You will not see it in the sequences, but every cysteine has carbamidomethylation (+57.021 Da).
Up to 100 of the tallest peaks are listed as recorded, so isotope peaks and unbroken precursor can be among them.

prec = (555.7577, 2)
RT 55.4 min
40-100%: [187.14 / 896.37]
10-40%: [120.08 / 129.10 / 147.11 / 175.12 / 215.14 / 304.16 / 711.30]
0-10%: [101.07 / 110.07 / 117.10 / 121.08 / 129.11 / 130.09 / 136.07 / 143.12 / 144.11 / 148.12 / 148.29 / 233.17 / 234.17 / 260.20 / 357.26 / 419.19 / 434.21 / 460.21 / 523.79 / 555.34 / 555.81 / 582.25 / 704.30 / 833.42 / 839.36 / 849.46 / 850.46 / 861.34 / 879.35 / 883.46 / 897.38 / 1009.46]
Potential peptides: no reliable match
Measured neutral mass: 1109.501 Da

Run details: The biological source of the sample is Saccharomyces cerevisiae. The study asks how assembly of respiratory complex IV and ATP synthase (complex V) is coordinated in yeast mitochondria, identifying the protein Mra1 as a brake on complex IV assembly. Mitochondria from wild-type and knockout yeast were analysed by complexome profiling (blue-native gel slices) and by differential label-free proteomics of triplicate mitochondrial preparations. Sample conditions: material: mitochondria. Digestion of the proteins employed trypsin. Analysis was carried out on Orbitrap Exploris 480.